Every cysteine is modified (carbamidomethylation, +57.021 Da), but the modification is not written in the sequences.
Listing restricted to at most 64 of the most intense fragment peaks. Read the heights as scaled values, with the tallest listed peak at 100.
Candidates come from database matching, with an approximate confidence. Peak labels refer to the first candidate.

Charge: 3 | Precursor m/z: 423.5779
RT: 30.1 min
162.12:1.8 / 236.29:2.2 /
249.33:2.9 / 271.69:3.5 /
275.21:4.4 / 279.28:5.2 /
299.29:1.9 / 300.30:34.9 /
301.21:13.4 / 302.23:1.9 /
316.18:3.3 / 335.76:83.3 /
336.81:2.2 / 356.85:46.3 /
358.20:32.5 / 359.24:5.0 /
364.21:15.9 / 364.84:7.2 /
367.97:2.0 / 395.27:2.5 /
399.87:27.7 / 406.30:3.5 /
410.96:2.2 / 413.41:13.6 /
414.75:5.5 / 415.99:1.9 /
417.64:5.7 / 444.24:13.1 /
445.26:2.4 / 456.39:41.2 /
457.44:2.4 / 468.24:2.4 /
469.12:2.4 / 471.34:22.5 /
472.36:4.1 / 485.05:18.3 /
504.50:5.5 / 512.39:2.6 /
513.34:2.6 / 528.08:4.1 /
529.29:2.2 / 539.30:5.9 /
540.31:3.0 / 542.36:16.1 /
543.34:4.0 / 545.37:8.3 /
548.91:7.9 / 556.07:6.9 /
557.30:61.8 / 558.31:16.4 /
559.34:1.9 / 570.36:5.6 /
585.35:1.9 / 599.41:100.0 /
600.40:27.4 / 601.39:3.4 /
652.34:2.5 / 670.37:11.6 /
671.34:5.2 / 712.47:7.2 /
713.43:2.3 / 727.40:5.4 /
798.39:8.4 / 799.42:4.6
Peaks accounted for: 300.30 -> y7++, 301.21 -> y3, 335.76 -> b7++, 356.85 -> y8++, 358.20 -> y4, 359.24 -> y4 13C, 364.21 -> b8++, 399.87 -> b9++, 413.41 -> y9++, 444.24 -> b5, 445.26 -> b5 13C, 456.39 -> b10++, 471.34 -> y5, 472.36 -> y5 13C, 485.05 -> b11++, 539.30 -> b6-H2O, 542.36 -> y6, 543.34 -> y6 13C, 557.30 -> b6, 558.31 -> b6 13C, 599.41 -> y7 or y13++, 670.37 -> b7, 671.34 -> b7 13C, 712.47 -> y8, 713.43 -> y8 13C, 727.40 -> b8, 798.39 -> b9, 799.42 -> b9 13C
Sequence: ASDAVLLGALGGPK
ID confidence: 0.99
Next best: -
Molecular formula: C56H97N15O18; Matched intensity: 80%; Backbone bonds with an ion: 7 of 13; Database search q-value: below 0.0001; Source protein: 3-isopropylmalate dehydrogenase (leuB, A0AAC9QY65); Order not shown by the fragments: A1-V5, G12-K14

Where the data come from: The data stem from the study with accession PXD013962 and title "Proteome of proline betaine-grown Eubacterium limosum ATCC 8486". The sample was taken from Eubacterium limosum. Recorded for this sample: strain: ATCC 8486; material: cells; medium: defined medium with 50 mM proline betaine; treatment: growth substrate proline betaine. Protease for the digest: trypsin. Instrument: Orbitrap Fusion. Fragment tolerance: 0.5 m/z.